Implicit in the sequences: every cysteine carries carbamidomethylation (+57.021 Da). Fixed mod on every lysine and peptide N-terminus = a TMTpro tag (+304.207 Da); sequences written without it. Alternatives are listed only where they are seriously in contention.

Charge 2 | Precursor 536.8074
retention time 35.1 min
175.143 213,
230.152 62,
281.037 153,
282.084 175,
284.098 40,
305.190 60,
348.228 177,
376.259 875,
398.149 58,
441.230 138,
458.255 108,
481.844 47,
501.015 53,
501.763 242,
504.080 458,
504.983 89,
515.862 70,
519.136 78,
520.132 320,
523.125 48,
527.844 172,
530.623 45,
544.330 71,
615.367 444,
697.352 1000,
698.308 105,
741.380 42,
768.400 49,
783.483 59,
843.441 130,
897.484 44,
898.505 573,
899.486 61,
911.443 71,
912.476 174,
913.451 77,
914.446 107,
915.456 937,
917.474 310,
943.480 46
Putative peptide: APAAPADR
Confidence in the match: 98%
Modified residues: only the fixed ones | Precursor mass error: +0.5 ppm | Matched intensity: 38% | Protein: Zinc finger CCCH domain-containing protein 18 (ZC3H18, Q86VM9) | Protein positions: 881-888 | Organism: Homo sapiens | Measured neutral mass: 1071.600 Da
Fragment annotation: 697.352 -> y7 | 376.259 -> b1 | 544.330 -> b3 | 615.367 -> b4 | 783.483 -> b6 | 898.505 -> b7

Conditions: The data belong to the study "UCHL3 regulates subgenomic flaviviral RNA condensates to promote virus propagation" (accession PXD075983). Sample origin: Homo sapiens. Protease: trypsin. The instrument was Q Exactive HF, and the fragmentation method was CID.